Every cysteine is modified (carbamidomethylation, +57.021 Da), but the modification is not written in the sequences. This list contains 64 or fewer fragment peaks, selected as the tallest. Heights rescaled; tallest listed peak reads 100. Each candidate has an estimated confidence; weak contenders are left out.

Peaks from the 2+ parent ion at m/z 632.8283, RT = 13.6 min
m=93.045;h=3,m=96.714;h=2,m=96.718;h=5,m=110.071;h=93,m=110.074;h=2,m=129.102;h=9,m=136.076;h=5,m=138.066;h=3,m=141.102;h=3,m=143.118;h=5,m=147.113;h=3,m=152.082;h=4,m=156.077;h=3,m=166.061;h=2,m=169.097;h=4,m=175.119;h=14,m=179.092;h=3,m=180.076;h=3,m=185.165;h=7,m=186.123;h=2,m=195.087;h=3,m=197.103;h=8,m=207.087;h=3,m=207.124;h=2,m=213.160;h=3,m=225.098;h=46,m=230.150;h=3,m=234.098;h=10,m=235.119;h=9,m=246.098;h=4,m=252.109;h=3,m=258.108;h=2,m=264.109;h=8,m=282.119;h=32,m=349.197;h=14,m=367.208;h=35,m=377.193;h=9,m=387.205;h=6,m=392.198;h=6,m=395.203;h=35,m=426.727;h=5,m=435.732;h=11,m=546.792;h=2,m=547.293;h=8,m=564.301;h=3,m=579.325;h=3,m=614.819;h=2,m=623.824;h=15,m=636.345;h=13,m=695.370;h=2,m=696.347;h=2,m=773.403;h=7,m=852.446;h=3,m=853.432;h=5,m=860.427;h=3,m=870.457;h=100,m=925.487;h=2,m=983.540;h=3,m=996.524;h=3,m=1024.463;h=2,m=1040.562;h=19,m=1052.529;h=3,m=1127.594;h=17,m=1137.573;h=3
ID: HSGIPHGGFSIR
Match confidence: near certain
Modified residues: none
Monoisotopic mass: 1263.6473 Da
Precursor error: -4.1 ppm
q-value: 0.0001
Labelled peaks:
  110.071 H immonium
  175.119 y1
  195.087 int. HG
  197.103 a2
  207.087 b2-H2O
  207.124 int. PH-CO
  225.098 b2
  235.119 int. PH
  252.109 int. HGG
  264.109 b3-H2O
  282.119 b3
  367.208 a4
  377.193 b4-H2O
  387.205 y7++
  395.203 b4
  426.727 y8-H2O++
  435.732 y8++
  564.301 y11++
  579.325 y5
  623.824 prec-H2O++
  636.345 y6
  773.403 y7
  852.446 y8-H2O
  853.432 y8-NH3
  870.457 y8
  983.540 y9
  1040.562 y10
  1127.594 y11

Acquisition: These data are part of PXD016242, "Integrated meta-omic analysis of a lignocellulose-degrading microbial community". Recorded for this sample: organism: SEM1b microbial consortium (Ruminiclostridium thermocellum, Coprothermobacter proteolyticus, Methanothermobacter thermautotrophicus and others); material: cells from culture; medium: spruce cellulose medium; time: 13 h. Protein digestion was performed with trypsin. The mass spectrometer used was Q Exactive, with HCD as the fragmentation method.